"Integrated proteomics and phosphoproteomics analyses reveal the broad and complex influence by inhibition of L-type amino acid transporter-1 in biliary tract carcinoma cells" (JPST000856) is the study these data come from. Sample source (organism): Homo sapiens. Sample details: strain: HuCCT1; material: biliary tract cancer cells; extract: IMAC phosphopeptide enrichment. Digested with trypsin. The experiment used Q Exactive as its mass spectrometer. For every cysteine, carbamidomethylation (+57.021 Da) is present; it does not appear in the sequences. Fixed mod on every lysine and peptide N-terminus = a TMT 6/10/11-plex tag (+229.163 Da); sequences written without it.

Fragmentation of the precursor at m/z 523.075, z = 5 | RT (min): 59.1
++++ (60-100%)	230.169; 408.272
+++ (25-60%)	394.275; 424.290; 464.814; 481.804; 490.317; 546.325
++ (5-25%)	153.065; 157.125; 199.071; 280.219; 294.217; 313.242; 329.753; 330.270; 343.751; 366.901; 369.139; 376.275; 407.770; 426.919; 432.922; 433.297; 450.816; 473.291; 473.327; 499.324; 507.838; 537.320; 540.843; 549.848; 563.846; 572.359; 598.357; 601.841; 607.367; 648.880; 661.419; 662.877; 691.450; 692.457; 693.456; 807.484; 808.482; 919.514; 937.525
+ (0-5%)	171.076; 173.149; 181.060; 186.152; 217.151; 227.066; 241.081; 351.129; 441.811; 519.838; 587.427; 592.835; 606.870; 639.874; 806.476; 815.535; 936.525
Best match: KVELS(ph)ES(ph)EEDKGGK
Reliability: 99%
PTMs: phosphorylation on S5 and phosphorylation on S7
Monoisotopic mass: 2610.3366 Da
Bond coverage: 10 of 13
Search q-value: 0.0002
Protein's organism: Homo sapiens
Measured neutral mass: 2610.339 Da
Residues the ladder does not order: S5-E8
Identified fragments: {"408.272": "b3²⁺", "230.169": "whole tag", "424.290": "y4²⁺", "481.804": "y5²⁺", "490.317": "y3", "546.325": "y6²⁺", "464.814": "b4²⁺", "343.751": "b2²⁺", "376.275": "y1", "537.320": "y6-H2O²⁺", "499.324": "b5-H3PO4²⁺", "433.297": "y2", "294.217": "b1²⁺", "563.846": "b6-H3PO4²⁺", "473.291": "y3-NH3", "601.841": "y7-H2O²⁺", "217.151": "y2²⁺", "587.427": "b1", "815.535": "b3"}